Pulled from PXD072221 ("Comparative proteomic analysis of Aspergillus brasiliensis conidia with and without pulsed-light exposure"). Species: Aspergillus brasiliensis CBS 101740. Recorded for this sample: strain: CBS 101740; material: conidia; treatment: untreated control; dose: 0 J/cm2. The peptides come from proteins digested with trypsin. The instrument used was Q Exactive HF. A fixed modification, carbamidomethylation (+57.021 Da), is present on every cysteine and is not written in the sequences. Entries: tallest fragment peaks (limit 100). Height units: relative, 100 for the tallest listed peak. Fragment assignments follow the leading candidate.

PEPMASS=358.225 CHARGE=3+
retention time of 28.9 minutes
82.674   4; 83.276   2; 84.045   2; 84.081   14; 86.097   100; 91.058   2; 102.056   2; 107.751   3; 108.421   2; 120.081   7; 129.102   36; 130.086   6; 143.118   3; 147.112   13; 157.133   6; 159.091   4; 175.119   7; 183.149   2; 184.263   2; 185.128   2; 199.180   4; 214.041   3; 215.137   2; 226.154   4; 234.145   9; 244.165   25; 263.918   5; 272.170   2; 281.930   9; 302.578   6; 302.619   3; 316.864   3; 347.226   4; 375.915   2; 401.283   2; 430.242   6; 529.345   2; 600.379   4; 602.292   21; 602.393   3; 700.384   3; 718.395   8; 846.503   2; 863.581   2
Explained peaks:
m/z 147.112: y1
m/z 234.145: y2
m/z 347.226: y3
m/z 718.395: y6
m/z 846.503: y7
m/z 129.102: y1-H2O
m/z 130.086: y1-NH3
m/z 700.384: y6-H2O
m/z 199.180: a2
m/z 84.045: E-H2O immonium
m/z 84.081: K-NH3 immonium
m/z 86.097: L/I immonium
m/z 102.056: E immonium
Candidate peptides:
1) LLKEELLSK: 0.99
Formula: C49H89N11O15; Share of listed intensity explained: 58%; Cleavages seen: 5 of 8